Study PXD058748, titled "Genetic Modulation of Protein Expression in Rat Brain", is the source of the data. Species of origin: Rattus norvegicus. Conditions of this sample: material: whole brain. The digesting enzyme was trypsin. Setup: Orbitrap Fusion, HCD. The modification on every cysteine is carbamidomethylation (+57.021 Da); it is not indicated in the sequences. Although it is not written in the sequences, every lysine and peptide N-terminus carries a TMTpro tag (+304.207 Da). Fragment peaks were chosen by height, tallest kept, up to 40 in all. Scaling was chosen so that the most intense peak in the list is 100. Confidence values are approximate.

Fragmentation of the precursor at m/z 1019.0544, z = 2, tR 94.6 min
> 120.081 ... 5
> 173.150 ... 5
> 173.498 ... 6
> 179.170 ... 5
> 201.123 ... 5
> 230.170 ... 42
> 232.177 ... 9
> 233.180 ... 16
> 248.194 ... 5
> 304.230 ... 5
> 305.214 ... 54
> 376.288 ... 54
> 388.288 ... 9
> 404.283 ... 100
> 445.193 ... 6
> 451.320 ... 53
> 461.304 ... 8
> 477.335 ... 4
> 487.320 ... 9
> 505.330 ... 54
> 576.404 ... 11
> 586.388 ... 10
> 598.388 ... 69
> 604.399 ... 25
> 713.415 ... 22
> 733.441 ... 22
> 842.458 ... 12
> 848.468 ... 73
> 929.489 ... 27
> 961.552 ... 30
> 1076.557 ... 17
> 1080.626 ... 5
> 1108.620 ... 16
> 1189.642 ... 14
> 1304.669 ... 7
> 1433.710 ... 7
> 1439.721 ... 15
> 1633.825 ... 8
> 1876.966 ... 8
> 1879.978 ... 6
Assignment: VTVEDLFSEDFK
Probability correct: 99%
Molecular formula: C81[13C]14H147N15[15N]4O29
Mass error: -1.0 ppm
Bonds covered: 11 of 11
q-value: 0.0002
Species: Rattus norvegicus
Observed mass: 2036.094 Da
Residues whose order the peaks leave open: none
Peak assignments: 120.08 = Imm-F | 201.12 = internal-TV | 305.21 = tag ion | 376.29 = a1 | 404.28 = b1 | 445.19 = internal-TVED | 451.32 = y1 | 477.34 = a2 | 487.32 = b2-H2O | 505.33 = b2 | 576.40 = a3 | 586.39 = b3-H2O | 598.39 = y2 | 604.40 = b3 | 713.42 = y3 | 733.44 = b4 | 842.46 = y4 | 848.47 = b5 | 929.49 = y5 | 961.55 = b6 | 1076.56 = y6 | 1080.63 = a7 | 1108.62 = b7 | 1189.64 = y7 | 1304.67 = y8 | 1433.71 = y9 | 1439.72 = b10 | 1633.83 = y11